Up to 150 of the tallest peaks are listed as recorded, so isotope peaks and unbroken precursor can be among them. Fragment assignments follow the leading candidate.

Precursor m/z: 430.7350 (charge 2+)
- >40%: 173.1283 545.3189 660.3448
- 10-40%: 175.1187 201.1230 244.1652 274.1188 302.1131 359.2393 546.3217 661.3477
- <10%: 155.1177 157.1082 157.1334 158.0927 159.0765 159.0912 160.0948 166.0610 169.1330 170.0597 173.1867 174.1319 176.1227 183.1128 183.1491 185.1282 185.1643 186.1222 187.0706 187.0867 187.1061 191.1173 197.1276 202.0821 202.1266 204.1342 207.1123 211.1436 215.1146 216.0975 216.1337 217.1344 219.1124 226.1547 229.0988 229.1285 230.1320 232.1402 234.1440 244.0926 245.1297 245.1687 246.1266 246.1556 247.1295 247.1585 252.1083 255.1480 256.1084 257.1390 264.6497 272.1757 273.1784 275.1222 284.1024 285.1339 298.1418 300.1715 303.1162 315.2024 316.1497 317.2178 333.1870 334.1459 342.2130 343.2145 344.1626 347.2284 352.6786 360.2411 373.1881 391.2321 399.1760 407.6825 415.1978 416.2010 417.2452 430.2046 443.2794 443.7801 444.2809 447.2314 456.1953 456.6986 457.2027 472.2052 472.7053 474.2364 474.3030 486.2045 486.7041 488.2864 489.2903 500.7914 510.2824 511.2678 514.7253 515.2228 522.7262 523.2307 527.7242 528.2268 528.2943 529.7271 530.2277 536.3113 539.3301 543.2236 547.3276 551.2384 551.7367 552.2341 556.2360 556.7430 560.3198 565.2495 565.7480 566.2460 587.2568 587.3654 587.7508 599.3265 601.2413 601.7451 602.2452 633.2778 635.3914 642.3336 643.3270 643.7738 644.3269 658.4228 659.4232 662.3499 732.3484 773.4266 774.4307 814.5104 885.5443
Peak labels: y1 +R 175.1187, y2 +A 246.1556, y3 +I 359.2393, y4 +W 545.3189, y5 +D 660.3448, y6 +L 773.4266, b2 +SL 201.1230, b3 +D 316.1497, y1-H2O 157.1082, y1-NH3 158.0927, y2-NH3 229.1285, y3-NH3 342.2130, y4-NH3 528.2943, y4-NH3^2+ 264.6497, y5-H2O 642.3336, b2-H2O 183.1128, b3-H2O 298.1418, a2 173.1283, int(IA-CO) 157.1334, int(IA) 185.1282, int(WI-CO) 272.1757, int(DW-CO) 274.1188, int(WI) 300.1715, int(DW) 302.1131, int(LDW) 415.1978, imm. W 159.0912, imm. W 13C 160.0948, a2 13C 174.1319, y1 13C 176.1227, b2 13C 202.1266, y2-NH3 13C 230.1320, y2 13C 247.1585, int(WI-CO) 13C 273.1784, int(DW-CO) 13C 275.1222, int(DW) 13C 303.1162, y3-NH3 13C 343.2145, y3 13C 360.2411, int(LDW) 13C 416.2010, y4 13C 546.3217, y4 13C2 547.3276, y5 13C 661.3477, y5 13C2 662.3499, y6 13C 774.4307
Peptide call: SLDWIAR 99%
Formula: C39H61N11O11 | Monoisotopic mass: 859.4552 Da | Explained intensity: 77% | Bond coverage: 6 of 6 | From protein: Metallo-beta-lactamase domain-containing protein (SPO2743, Q5LPV6) | Protein's organism: Ruegeria pomeroyi | Observed mass: 859.455 Da
Probable second peptide in the scan: AFADAGVLKLER/3 at m/z 430.58, with b2 219.1124, y3 417.2452, y5 658.4228, y7 814.5104, y8 885.5443

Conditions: Species in the dataset: Alteromonas macleodii and Ruegeria pomeroyi DSS-3. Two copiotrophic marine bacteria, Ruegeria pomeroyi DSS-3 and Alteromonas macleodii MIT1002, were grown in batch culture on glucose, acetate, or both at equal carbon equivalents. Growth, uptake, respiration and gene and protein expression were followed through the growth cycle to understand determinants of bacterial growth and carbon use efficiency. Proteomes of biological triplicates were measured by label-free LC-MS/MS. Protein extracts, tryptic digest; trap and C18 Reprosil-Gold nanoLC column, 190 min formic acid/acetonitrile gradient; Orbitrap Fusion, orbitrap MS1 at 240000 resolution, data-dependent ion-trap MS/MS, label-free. Proteolytic enzyme: trypsin. The instrument in this experiment was Orbitrap Fusion.